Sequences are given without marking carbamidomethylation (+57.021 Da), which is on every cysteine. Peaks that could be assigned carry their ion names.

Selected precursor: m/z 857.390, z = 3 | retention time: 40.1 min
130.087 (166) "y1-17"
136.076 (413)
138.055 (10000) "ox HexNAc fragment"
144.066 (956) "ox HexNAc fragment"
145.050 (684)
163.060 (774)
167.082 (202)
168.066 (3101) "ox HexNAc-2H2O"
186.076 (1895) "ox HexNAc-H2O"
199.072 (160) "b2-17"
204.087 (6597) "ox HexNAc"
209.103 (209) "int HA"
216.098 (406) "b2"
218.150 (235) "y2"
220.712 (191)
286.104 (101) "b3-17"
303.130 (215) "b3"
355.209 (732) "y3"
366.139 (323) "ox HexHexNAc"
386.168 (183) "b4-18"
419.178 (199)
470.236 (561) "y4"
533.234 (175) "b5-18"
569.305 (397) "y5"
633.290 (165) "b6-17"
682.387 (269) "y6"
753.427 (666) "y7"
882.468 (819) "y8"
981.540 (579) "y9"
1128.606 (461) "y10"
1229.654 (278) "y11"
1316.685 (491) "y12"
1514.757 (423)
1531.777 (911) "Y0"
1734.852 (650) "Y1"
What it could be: {"TNSTFVEALVDHAK plus an N-glycan near 1038 Da; its composition is open": "90%"}

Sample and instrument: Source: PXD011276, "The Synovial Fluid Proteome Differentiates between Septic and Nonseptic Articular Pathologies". The sample was sourced from Equus caballus. The study profiles the equine synovial fluid proteome to find protein markers that separate septic from non-septic joint disease, and osteoarthritis from osteochondrosis. Synovial fluid from clinically diagnosed horses and from healthy abattoir joints was compared by label-free quantitative proteomics. The runs here cover the healthy, osteoarthritis and osteochondrosis groups. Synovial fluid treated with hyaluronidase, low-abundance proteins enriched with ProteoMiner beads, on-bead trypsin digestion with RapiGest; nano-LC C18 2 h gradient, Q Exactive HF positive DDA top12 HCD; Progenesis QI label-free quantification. The sample: material: synovial fluid; health: healthy; collection: post mortem, abattoir; extract: ProteoMiner low-abundance protein enrichment, on-bead tryptic digest. Enzyme used for proteolysis: trypsin.